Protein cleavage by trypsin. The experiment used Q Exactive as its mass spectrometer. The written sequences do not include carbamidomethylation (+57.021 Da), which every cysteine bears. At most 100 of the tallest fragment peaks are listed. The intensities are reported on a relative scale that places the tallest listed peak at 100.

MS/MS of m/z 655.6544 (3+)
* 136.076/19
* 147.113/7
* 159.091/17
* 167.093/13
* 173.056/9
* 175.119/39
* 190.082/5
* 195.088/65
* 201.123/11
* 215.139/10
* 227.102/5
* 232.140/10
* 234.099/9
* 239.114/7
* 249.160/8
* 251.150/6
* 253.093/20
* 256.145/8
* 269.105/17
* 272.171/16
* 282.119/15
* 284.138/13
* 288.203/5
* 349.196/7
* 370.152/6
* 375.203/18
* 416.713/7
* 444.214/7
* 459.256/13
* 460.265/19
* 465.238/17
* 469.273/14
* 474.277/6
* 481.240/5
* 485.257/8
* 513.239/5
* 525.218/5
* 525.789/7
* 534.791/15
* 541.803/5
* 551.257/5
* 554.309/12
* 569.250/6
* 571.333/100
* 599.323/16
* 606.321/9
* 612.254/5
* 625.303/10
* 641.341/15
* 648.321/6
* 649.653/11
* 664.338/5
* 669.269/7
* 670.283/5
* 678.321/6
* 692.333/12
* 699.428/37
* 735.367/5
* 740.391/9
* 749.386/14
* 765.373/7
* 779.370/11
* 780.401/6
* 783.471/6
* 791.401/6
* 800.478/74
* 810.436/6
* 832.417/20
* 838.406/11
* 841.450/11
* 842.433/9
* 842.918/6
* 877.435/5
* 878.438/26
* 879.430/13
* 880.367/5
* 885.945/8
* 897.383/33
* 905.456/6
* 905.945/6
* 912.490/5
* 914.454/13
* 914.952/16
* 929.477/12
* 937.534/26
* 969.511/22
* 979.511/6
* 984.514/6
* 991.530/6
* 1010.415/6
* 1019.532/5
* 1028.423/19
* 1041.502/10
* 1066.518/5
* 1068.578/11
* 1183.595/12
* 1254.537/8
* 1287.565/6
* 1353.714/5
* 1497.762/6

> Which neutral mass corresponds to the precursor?
1963.941 Da, where the mass equals 3 times (m/z − 1.00728).

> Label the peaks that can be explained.
y4 571.333, y6 800.478, b2 195.088, y1 175.119, y5 699.428, b9 897.383, y7 937.534, b10 1028.423, y7-18^2+ 460.265, internal-MH 269.105, immonium W 159.091, y16^2+ isotope 914.952, b3 282.119, y8^2+ 534.791, y7^2+ 469.273, y13^2+ 749.386, a2 167.093, y16^2+ 914.454, internal-PW 284.138, y4-17 554.309, y9 1183.595, y8 1068.578, p-18^3+ 649.653, y14^2+ 842.433, y15^2+ 885.945, internal-PW-28 256.145, y8-18^2+ 525.789, b7 669.269, internal-HT 239.114, y16-17^2+ 905.945, y16-18^2+ 905.456, y3 474.277, y13 1497.762, b10-18 1010.415, internal-MHT 370.152, y11 1353.714, b6 612.254, b5 525.218, y2 288.203, y15-17^2+ 877.435

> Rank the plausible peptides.
1. HGSWGSGLDMHTKPWIR 99%
Probable co-eluting peptide: ELSTSVTFPDGR (2+), giving y2 232.140, y6 692.333, y7 791.401, y8 878.438, y10 1066.518